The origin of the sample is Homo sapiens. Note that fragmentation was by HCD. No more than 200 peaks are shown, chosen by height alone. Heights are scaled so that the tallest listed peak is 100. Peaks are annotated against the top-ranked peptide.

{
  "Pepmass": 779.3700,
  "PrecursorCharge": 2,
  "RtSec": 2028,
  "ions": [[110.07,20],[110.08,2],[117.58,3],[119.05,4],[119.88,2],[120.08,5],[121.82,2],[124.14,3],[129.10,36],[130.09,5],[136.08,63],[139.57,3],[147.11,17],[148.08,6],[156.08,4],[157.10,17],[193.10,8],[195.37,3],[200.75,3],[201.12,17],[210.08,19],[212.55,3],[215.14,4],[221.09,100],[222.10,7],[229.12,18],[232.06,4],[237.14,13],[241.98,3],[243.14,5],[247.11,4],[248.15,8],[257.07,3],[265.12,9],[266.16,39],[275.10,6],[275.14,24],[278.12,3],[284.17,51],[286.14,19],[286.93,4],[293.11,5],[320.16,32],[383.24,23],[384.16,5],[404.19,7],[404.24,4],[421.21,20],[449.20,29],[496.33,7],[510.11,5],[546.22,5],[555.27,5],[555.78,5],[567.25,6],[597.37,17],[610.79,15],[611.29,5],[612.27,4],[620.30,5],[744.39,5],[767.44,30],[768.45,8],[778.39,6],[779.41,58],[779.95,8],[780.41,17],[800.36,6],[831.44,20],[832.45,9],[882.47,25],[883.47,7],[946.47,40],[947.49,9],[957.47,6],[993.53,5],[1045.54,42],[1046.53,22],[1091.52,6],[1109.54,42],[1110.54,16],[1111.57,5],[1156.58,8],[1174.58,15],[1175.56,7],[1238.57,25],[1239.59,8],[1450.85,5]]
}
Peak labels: 147.11 [y1], 284.17 [y2], 383.24 [y3], 496.33 [y4], 597.37 [y5], 831.44 [y7], 946.47 [y8], 1109.54 [y9], 555.27 [y9++], 1238.57 [y10], 221.09 [b2], 320.16 [b3], 449.20 [b4], 612.27 [b5], 129.10 [y1-H2O], 130.09 [y1-NH3], 266.16 [y2-H2O], 767.44 [y7-CH4SO], 882.47 [y8-CH4SO], 1045.54 [y9-CH4SO], 1091.52 [y9-H2O], 1174.58 [y10-CH4SO], 610.79 [y10-H2O++], 193.10 [a2], 421.21 [a4], 157.10 [GV internal], 201.12 [VE-CO internal], 215.14 [TL internal], 229.12 [VE internal], 237.14 [VH internal], 265.12 [EY-CO internal], 275.10 [EY-H2O internal], 286.14 [GVE internal], 293.11 [EY internal], 110.07 [immonium H], 136.08 [immonium Y], 222.10 [b2 isotope], 611.29 [y10-H2O++ isotope], 768.45 [y7-CH4SO isotope], 832.45 [y7 isotope], 883.47 [y8-CH4SO isotope], 1046.53 [y9-CH4SO isotope], 1110.54 [y9 isotope]
Best hit: YGVEYDSM[Oxidation]TLVHK
P(correct): 99%
Calculated mass: 1556.7181 Da
Mass error: +4.7 ppm
Matched intensity: 74%
Neutral mass: 1556.725 Da